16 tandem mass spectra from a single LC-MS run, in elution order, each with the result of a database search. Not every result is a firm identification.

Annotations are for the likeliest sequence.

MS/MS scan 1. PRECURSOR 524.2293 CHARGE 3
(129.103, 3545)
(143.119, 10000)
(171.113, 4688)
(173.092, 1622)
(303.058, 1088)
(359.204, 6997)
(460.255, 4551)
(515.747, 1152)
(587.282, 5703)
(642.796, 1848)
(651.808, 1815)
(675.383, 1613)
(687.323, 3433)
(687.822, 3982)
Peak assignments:
ion	m/z
a2+	143.119
b2+	171.113
y3+	359.204
y4+	460.255
y9-NH3++	515.747
y11-H3PO4++	587.282
y12-H3PO4++	651.808
y6+	675.383
y13-H3PO4++	687.323
y13-H3PO4++ M+1	687.822
ID: VAEGS(+79.97)QDESKTPSR
ID confidence: 0.85
Elemental formula: C59H100N19O29P; Precursor error: -0.7 ppm; Backbone bonds with an ion: 4 of 13

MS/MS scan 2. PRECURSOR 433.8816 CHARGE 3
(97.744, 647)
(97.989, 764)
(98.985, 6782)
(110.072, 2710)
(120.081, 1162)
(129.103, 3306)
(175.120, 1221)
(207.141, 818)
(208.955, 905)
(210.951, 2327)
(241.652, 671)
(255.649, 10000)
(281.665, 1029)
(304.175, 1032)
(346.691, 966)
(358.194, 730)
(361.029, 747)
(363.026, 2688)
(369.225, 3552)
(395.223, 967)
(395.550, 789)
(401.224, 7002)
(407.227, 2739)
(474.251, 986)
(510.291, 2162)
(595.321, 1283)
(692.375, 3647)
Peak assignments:
ion	m/z
y1+	175.120
b5-H3PO4++	255.649
b6-H3PO4++	304.175
y6++	346.691
y3+	369.225
prec-H3PO4+++	401.224
b5-H3PO4+	510.291
y5+	595.321
y6+	692.375
ID: RRGAS(+79.97)PPEPPR
ID confidence: 0.90
Elemental formula: C51H87N20O18P; Precursor error: -1.2 ppm; Backbone bonds with an ion: 4 of 10

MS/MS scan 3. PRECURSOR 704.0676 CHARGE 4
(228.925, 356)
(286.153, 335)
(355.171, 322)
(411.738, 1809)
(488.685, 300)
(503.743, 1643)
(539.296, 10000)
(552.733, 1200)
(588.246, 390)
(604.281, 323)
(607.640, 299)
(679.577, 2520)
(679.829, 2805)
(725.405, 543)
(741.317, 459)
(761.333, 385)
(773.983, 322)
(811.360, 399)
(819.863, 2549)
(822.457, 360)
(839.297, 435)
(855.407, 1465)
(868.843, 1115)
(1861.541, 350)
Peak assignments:
ion	m/z
b2+	286.153
b3-H3PO4+	355.171
y7++	411.738
b7++	488.685
b8-H3PO4++	503.743
y10++	539.296
b8++	552.733
b9++	588.246
prec-H3PO4++++	679.577
prec-H3PO4++++ M+1	679.829
y6+	725.405
b6-H3PO4+	741.317
y15-NH3++	811.360
b14-H3PO4++	819.863
y7+	822.457
b6+	839.297
y16++	855.407
b14++	868.843
ID: RES(+79.97)EEQHKAEETSDPSAPPAERPR
ID confidence: 0.90
Elemental formula: C111H178N37O47P; Precursor error: -0.0 ppm; Backbone bonds with an ion: 8 of 23

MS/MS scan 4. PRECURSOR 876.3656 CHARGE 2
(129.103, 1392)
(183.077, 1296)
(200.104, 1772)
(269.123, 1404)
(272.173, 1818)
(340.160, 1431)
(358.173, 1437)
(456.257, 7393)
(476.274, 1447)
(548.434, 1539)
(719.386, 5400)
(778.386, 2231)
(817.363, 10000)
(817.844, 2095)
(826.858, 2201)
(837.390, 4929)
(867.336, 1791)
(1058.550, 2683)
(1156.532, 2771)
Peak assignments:
ion	m/z
b2-NH3+	183.077
b2+	200.104
b3-H2O+	269.123
y2+	272.173
b4-H2O+	340.160
b4+	358.173
y4+	456.257
y7-H3PO4+	719.386
y7+	817.363
b10-H3PO4+	837.390
y11-H3PO4+	1058.550
y11+	1156.532
ID: AQSAAS(+79.97)PGGQPPS(+79.97)PSPR
ID confidence: 0.80
Runners-up: AQSAAS(+79.97)PGGQPPSPS(+79.97)PR 0.05
Same sequence; the site is what is uncertain.

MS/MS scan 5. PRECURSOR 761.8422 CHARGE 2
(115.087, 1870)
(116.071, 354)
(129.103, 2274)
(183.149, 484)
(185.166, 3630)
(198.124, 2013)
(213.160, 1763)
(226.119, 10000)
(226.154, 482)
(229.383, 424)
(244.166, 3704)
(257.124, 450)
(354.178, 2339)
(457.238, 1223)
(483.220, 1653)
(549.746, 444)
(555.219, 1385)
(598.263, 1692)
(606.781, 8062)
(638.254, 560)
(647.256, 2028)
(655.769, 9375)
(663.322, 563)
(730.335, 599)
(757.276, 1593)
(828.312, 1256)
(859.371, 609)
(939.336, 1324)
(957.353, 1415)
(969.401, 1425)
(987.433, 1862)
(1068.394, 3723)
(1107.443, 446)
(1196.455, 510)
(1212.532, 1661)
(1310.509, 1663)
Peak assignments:
ion	m/z
y1-H2O+	129.103
a2+	185.166
int. PQ-CO	198.124
b2+	213.160
int. PQ	226.119
y2-H2O+	226.154
y2+	244.166
int. QQ	257.124
int. PQQ	354.178
y5-H3PO4+	457.238
int. PQQE	483.220
y5+	555.219
y12-H3PO4++	606.781
y12-NH3++	647.256
y12++	655.769
y13-H3PO4++	663.322
y8-H3PO4+	730.335
y7+	757.276
y8+	828.312
y9-H3PO4+	859.371
y9-H2O+	939.336
y9+	957.353
y10-H3PO4+	987.433
y10-NH3+	1068.394
y11-NH3+	1196.455
y12-H3PO4+	1212.532
y12+	1310.509
ID: VLPQQEASDSGS(+79.97)PK
ID confidence: 0.90
Runners-up: VLPQQEASDS(+79.97)GSPK 0.10
Same sequence; the site is what is uncertain.
Elemental formula: C60H100N17O27P; Precursor error: -0.9 ppm; Backbone bonds with an ion: 6 of 13

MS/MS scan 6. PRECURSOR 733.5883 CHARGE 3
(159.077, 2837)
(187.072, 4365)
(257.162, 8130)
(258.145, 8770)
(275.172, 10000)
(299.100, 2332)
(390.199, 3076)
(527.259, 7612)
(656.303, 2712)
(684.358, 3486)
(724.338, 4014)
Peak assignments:
ion	m/z
a2+	159.077
b2+	187.072
y2-H2O+	257.162
y2-NH3+	258.145
y2+	275.172
y3+	390.199
y4+	527.259
y5+	656.303
ID: ADNDS(+79.97)EDEEEDDVEHDQK
ID confidence: 0.90
Elemental formula: C81H120N23O47P; Precursor error: -0.6 ppm; Backbone bonds with an ion: 5 of 17

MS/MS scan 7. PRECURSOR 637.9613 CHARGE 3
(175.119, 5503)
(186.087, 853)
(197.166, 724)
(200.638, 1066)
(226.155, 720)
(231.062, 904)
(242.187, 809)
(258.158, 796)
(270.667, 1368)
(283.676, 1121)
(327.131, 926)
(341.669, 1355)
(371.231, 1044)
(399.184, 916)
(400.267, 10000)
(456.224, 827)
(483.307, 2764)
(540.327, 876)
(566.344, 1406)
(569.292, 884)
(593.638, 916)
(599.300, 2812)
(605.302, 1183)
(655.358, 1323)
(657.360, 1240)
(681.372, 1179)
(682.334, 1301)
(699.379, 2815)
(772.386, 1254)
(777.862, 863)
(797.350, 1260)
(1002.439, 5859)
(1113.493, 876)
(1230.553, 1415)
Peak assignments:
ion	m/z
y1+	175.119
int. NA	186.087
y3++	200.638
int. PK	226.155
int. DD	231.062
b2+	242.187
y5++	341.669
b3+	371.231
y6++	399.184
y3+	400.267
y4-H3PO4+	483.307
b5-NH3+	569.292
prec-H3PO4+++	605.302
b6+	657.360
y5+	682.334
y6-H3PO4+	699.379
b7+	772.386
b9+	1002.439
b11+	1230.553
ID: KLETNADDDLDTT(+79.97)PKR
ID confidence: 0.98
Elemental formula: C75H127N22O34P; Precursor error: -0.1 ppm; Backbone bonds with an ion: 9 of 15

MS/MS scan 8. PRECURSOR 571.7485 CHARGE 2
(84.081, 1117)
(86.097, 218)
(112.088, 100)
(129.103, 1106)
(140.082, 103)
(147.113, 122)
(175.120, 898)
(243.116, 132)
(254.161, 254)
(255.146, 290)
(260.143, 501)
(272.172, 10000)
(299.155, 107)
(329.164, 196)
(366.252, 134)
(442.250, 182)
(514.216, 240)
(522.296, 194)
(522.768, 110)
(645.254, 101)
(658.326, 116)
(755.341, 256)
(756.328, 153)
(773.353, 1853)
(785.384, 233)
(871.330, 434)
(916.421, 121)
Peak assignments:
ion	m/z
imm. K-NH3	84.081
imm. L/I	86.097
imm. R-NH3	112.088
y1+	175.120
b2-NH3+	243.116
y2-H2O+	254.161
y2-NH3+	255.146
b2+	260.143
y2+	272.172
b3-H3PO4+	329.164
b4-H3PO4+	442.250
prec-H3PO4++	522.768
b6-H3PO4+	658.326
b7-H3PO4+	773.353
y7-H3PO4+	785.384
b7+	871.330
y8-H3PO4+	916.421
ID: KMS(+79.97)ITDDPR
ID confidence: 0.85
Runners-up: KMSIT(+79.97)DDPR 0.15
Same sequence; the site is what is uncertain.
Elemental formula: C43H76N13O19PS; Precursor error: -1.2 ppm; Backbone bonds with an ion: 3 of 8

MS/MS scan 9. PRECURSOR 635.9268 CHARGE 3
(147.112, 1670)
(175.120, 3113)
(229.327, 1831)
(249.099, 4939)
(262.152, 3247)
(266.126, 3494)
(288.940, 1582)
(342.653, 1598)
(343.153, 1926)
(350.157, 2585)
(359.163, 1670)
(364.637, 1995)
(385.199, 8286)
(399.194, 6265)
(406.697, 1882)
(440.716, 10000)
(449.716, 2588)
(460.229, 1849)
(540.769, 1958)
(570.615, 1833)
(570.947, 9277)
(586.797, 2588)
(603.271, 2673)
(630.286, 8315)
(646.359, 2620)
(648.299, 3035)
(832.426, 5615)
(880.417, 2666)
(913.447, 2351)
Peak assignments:
ion	m/z
y1+	175.120
b2-NH3+	249.099
y2+	262.152
b2+	266.126
b6++	342.653
y6++	364.637
b7++	399.194
b8-H2O++	440.716
b8++	449.716
b10-H3PO4++	540.769
prec-H3PO4+++	603.271
y6-H3PO4+	630.286
b8-H2O+	880.417
ID: HQHHSGITLS(+79.97)PS(+79.97)DSSR
ID confidence: 0.25
Runners-up: HQHHSGITLS(+79.97)PSDS(+79.97)SR 0.25; HQHHSGIT(+79.97)LSPSDS(+79.97)SR 0.15; HQHHSGIT(+79.97)LSPS(+79.97)DSSR 0.10
Same sequence; the site is what is uncertain.

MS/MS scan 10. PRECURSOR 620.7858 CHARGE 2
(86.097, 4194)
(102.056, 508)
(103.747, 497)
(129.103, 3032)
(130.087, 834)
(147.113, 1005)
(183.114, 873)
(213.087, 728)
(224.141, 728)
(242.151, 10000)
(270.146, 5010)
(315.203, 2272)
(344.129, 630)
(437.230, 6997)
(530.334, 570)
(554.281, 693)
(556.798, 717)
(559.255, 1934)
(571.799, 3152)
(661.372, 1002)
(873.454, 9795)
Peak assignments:
ion	m/z
imm. L/I	86.097
y1-H2O+	129.103
y1-NH3+	130.087
y1+	147.113
int. PD	213.087
b3-H3PO4+	270.146
y3+	315.203
int. PDM	344.129
y8++	437.230
y5+	530.334
int. PDMSK	559.255
prec-H3PO4++	571.799
y6+	661.372
y8+	873.454
ID: S(+79.97)SLPDMSKPAK
ID confidence: 0.50
Runners-up: SS(+79.97)LPDMSKPAK 0.50
Same sequence; the site is what is uncertain.

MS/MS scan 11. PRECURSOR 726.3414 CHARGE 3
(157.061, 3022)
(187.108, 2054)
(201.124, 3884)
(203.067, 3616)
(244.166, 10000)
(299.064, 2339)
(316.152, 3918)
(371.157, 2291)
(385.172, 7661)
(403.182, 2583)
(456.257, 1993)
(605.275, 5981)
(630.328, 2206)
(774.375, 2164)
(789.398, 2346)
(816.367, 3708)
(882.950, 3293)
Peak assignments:
ion	m/z
int. SV	187.108
int. IS	201.124
b2+	203.067
y2+	244.166
b3+	316.152
b4-H2O+	385.172
b4+	403.182
y5+	605.275
y16-H3PO4++	789.398
y7+	816.367
ID: SDISVETANATSGKPNPPS(+79.97)PK
ID confidence: 0.90
Elemental formula: C88H146N25O37P; Precursor error: -1.2 ppm; Backbone bonds with an ion: 6 of 20

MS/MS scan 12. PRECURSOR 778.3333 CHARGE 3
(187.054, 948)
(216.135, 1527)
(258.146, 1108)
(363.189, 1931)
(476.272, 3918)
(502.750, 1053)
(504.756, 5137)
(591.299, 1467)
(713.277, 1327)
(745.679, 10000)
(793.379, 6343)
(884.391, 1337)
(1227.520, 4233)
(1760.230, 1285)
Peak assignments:
ion	m/z
int. SK	216.135
y2-H2O+	258.146
y3+	363.189
y4+	476.272
y9++	504.756
y5+	591.299
prec-H3PO4+++	745.679
y7+	793.379
b11-H3PO4+	1227.520
ID: LDDVREGS(+79.97)EEDSKAMDISEK
ID confidence: 0.85
Runners-up: LDDVREGSEEDS(+79.97)KAMDISEK 0.05
Same sequence; the site is what is uncertain.
Elemental formula: C90H150N25O43PS; Precursor error: +0.1 ppm; Backbone bonds with an ion: 5 of 19

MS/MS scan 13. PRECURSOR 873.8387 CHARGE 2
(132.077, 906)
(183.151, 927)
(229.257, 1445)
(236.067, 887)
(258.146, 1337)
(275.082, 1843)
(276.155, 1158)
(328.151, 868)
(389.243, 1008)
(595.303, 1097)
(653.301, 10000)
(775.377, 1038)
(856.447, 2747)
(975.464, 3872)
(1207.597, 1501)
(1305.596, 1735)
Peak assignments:
ion	m/z
y2-H2O+	258.146
b2+	275.082
y2+	276.155
y3+	389.243
y11++	653.301
y6+	775.377
y8+	975.464
y11+	1305.596
ID: NC(+57.02)S(+79.97)C(+57.02)GLAEQEELEK
ID confidence: 0.90
Elemental formula: C65H108N19O31PS2; Precursor error: -0.5 ppm; Backbone bonds with an ion: 6 of 13

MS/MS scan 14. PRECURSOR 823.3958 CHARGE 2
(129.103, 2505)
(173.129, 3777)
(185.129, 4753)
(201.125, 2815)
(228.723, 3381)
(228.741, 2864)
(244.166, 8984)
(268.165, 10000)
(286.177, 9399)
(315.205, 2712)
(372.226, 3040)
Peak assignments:
ion	m/z
y1-H2O+	129.103
int. TV-CO	173.129
b2+	185.129
int. TV	201.125
y2+	244.166
b3-H2O+	268.165
b3+	286.177
y3+	315.205
y4+	372.226
ID: IATVT(+79.97)TSNSAFTGAPK
ID confidence: 0.30
Runners-up: IATVTTS(+79.97)NSAFTGAPK 0.25; IATVTTSNS(+79.97)AFTGAPK 0.20; IATVTT(+79.97)SNSAFTGAPK 0.10
Same sequence; the site is what is uncertain.

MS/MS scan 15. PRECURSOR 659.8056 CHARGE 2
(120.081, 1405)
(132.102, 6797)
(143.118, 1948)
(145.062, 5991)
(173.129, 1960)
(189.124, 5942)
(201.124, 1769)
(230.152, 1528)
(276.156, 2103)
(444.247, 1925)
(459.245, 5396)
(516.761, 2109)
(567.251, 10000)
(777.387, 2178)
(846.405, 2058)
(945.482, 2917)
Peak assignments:
ion	m/z
y1+	132.102
int. SG	145.062
a2+	173.129
y2+	189.124
b2+	201.124
y3+	276.156
y5-H3PO4+	444.247
b10-H3PO4++	516.761
b5+	567.251
b7+	777.387
b8-H3PO4+	846.405
b9-H3PO4+	945.482
ID: SLNHDPLS(+79.97)VSGI
ID confidence: 0.99
Elemental formula: C53H88N15O22P; Precursor error: +0.0 ppm; Backbone bonds with an ion: 6 of 11

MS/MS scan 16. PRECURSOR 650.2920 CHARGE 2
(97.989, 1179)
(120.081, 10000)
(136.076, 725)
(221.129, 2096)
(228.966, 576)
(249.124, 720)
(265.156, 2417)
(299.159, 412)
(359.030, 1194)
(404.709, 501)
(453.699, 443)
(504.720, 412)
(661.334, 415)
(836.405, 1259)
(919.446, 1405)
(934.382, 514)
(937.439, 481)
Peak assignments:
ion	m/z
imm. F	120.081
imm. Y	136.076
int. FT-CO	221.129
int. FT	249.124
y2+	265.156
b7-H3PO4+	836.405
b7+	934.382
b8-H3PO4+	937.439
ID: RKS(+79.97)DGYFTFV
ID confidence: 0.60

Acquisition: Derived from Caenorhabditis elegans. Conditions of this sample: material: whole animals, neuronal proteins labelled by TurboID; genotype: pan-neuronal pkc-1(A160E) gain of function; pan-neuronal TurboID; time: young adult; extract: streptavidin-enriched proteins, phosphopeptides. Proteolytic enzyme: trypsin. MS/MS on Q Exactive HF, fragmentation by HCD.